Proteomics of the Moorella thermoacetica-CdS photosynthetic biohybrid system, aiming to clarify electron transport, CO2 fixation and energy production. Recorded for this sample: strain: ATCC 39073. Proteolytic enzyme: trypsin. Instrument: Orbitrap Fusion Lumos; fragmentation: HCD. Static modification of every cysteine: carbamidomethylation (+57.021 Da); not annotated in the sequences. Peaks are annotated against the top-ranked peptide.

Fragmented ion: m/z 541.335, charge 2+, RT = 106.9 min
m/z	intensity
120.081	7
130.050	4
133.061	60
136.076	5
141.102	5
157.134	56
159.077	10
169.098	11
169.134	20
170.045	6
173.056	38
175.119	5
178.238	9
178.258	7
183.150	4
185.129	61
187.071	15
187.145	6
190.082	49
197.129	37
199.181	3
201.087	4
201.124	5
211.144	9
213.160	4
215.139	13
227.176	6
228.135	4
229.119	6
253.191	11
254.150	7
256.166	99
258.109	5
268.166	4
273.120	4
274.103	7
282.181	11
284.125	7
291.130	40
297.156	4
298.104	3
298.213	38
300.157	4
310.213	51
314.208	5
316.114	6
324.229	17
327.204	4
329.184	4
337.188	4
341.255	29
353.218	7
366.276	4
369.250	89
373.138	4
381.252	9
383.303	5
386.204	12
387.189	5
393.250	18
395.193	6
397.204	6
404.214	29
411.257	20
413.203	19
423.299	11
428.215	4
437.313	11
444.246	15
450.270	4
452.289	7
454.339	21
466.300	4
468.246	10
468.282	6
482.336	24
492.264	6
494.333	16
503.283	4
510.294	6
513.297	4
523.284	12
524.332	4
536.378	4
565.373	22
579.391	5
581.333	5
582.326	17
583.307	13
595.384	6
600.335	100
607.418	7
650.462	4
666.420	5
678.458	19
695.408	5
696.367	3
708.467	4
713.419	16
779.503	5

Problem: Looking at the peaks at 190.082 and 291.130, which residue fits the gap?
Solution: A residue mass of 101.048, that of threonine (T), matches the observed gap of 101.048.

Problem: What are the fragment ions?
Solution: 133.061 y1 +N, 190.082 y2 +G, 291.130 y3 +T, 404.214 y4 +L, 503.283 y5 +V, 600.335 y6 +P, 713.419 y7 +L, 185.129 b2 +AL, 256.166 b3 +A, 369.250 b4 +L, 482.336 b5 +L, 579.391 b6 +P, 678.458 b7 +V, 173.056 y2-NH3, 273.120 y3-H2O, 274.103 y3-NH3, 386.204 y4-H2O, 387.189 y4-NH3, 582.326 y6-H2O, 583.307 y6-NH3, 695.408 y7-H2O, 157.134 a2, 341.255 a4, 454.339 a5, 650.462 a7, 159.077 int. TG, 169.134 int. PV-CO, 183.150 int. LP-CO, 187.145 int. LT-CO, 197.129 int. PV, 199.181 int. LL-CO, 211.144 int. LP, 213.160 int. VL, 215.139 int. LT, 227.176 int. LL, 298.213 int. LAL, 310.213 int. LPV, 314.208 int. VLT, 324.229 int. LLP, 411.257 int. PVLT, 423.299 int. LLPV, 468.282 int. PVLTG

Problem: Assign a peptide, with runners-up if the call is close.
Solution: ALALLPVLTGN
Reliability: 99%

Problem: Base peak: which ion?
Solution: mz=600.335; ion=y6; description=the last 6 residues (PVLTGN), charge 1+

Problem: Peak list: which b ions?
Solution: b2, b3, b4, b5, b6 and b7.

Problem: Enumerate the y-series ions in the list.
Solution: y1, y2, y3, y4, y5, y6 and y7.